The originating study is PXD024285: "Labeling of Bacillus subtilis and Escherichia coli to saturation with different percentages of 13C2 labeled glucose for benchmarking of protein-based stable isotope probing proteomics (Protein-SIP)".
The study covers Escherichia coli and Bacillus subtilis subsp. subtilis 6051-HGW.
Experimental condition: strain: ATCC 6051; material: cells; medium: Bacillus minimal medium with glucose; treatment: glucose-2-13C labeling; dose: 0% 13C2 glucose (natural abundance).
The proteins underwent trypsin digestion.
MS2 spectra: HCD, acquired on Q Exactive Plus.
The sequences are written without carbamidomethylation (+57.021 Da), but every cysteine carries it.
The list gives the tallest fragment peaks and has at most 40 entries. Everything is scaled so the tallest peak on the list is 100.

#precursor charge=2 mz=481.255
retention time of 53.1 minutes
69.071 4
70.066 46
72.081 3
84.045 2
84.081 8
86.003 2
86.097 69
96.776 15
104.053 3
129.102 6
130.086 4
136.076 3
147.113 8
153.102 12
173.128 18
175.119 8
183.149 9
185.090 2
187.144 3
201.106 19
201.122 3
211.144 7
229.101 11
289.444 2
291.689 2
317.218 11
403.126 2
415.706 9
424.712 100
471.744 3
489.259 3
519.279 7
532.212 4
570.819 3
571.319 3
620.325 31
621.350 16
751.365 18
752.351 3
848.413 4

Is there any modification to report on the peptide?
No modifications to list.

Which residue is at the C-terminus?
Lysine, symbol K.

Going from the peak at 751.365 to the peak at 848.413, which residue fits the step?
A difference of 97.048 is observed; it matches proline (P), residue mass 97.053.

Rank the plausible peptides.
IPMTSDGLK
Assignment confidence: almost certain, 99%

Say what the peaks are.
{"Imm-P": 70.066, "Imm-K-NH3": 84.081, "Imm-L/I": 86.097, "Imm-M": 104.053, "y1-H2O": 129.102, "y1-NH3": 130.086, "y1": 147.113, "a2": 183.149, "int. PM-CO": 201.106, "b2": 211.144, "int. PM": 229.101, "y3": 317.218, "y8-H2O++": 415.706, "y8++": 424.712, "y5": 519.279, "y6": 620.325, "y7": 751.365, "y8": 848.413}